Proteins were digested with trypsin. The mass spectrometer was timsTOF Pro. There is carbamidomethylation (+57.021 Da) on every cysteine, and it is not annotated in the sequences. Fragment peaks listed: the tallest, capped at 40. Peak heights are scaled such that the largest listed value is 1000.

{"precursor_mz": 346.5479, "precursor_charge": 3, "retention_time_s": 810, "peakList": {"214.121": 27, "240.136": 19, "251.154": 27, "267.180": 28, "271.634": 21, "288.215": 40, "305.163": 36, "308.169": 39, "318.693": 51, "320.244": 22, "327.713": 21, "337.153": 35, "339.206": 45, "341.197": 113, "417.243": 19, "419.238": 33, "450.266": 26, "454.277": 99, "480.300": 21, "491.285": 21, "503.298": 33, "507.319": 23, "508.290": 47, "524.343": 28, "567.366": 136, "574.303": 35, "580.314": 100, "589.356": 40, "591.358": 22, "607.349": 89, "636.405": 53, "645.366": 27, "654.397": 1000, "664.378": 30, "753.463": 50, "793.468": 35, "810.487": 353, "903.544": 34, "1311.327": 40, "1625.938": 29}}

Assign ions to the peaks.
341.197 → y3
454.277 → y4
567.366 → y5
654.397 → y6
753.463 → y7
810.487 → y8
318.693 → y6-18^2+
793.468 → y8-17
214.121 → internal GVG
251.154 → internal IH

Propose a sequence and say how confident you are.
AGVGVSIIHGK (confidence 90%)

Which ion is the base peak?
You are looking at y6 at m/z 654.397, which corresponds to the last 6 residues (SIIHGK), charge 1+.

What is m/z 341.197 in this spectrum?
The peak at m/z 341.197 belongs to y3, i.e. the last 3 residues (HGK), charge 1+.

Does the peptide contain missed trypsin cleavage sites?
Count: 0.